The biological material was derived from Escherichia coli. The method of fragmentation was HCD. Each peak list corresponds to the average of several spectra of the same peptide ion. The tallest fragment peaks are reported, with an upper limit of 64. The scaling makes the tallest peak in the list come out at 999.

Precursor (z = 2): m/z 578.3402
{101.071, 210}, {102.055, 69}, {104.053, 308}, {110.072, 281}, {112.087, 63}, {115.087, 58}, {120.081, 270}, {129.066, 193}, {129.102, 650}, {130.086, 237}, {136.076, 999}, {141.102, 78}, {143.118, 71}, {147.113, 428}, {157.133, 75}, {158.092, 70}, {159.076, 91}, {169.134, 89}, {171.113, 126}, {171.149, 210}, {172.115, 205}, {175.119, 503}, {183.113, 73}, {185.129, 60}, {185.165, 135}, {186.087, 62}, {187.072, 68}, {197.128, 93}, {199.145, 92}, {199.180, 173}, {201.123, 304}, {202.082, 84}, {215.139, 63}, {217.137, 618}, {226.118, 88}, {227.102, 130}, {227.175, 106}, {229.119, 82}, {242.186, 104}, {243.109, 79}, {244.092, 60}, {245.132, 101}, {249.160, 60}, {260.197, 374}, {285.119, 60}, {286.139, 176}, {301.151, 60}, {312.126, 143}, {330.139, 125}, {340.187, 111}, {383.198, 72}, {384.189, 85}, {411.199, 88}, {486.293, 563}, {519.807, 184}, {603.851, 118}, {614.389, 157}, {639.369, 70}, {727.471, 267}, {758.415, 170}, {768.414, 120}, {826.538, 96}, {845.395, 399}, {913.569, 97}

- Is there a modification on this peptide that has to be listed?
  None to report.

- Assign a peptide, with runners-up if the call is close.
  GANSVLKPEIK - near certain, 99%

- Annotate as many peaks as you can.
  101.07 = a2; 102.06 = immonium E; 129.07 = b2; 129.10 = y1-H2O; 130.09 = y1-NH3; 147.11 = y1; 242.19 = y2-H2O; 243.11 = b3; 260.20 = y2; 301.15 = internal-NSV; 312.13 = b4-H2O; 330.14 = b4; 340.19 = internal-PEI; 411.20 = b5-H2O; 486.29 = y4; 614.39 = y5; 727.47 = y6; 826.54 = y7; 913.57 = y8

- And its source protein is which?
  Aerobic glycerol-3-phosphate dehydrogenase (glpD, P13035), residues 126 to 136.